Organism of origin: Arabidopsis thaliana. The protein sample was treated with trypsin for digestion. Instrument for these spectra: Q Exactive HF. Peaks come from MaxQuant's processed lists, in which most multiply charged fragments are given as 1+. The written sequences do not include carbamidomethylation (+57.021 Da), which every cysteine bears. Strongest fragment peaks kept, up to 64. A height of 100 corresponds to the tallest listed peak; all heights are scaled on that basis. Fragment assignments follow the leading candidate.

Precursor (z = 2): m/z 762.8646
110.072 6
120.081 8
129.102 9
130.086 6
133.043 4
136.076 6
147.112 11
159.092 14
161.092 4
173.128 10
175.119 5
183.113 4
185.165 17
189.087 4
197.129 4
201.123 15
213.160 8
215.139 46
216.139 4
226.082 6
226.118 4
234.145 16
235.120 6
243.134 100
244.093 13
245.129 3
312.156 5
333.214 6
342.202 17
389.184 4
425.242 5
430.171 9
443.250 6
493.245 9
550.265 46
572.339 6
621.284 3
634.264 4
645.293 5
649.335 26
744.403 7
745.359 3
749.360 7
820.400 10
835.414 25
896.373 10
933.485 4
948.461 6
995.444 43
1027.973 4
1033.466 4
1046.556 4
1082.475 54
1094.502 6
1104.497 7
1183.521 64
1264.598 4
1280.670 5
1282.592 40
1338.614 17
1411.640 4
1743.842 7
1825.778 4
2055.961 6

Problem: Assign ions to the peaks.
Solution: y1 (147.112), y2 (234.145), y3 (333.214), y4 (493.245), y5 (550.265), y6 (649.335), y7 (835.414), y8 (995.444), y9 (1082.475), y10 (1183.521), y11 (1282.592), y12 (1411.640), b2 (243.134), b3 (342.202), b4 (443.250), y1-H2O (129.102), y1-NH3 (130.086), b4-H2O (425.242), a2 (215.139), TS-CO internal (161.092), VT-CO internal (173.128), VT-H2O internal (183.113), TS internal (189.087), VT internal (201.123), Imm-C(cam) (133.043), Imm-W (159.092)

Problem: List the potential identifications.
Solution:
- LEVTSCWVGCVSK | 99%

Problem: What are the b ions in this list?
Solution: b2, b3 and b4.

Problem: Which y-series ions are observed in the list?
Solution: y1, y2, y3, y4, y5, y6, y7, y8, y9, y10, y11 and y12.

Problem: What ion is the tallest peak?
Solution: That peak, m/z 243.134, is b2: the first 2 residues (LE), charge 1+.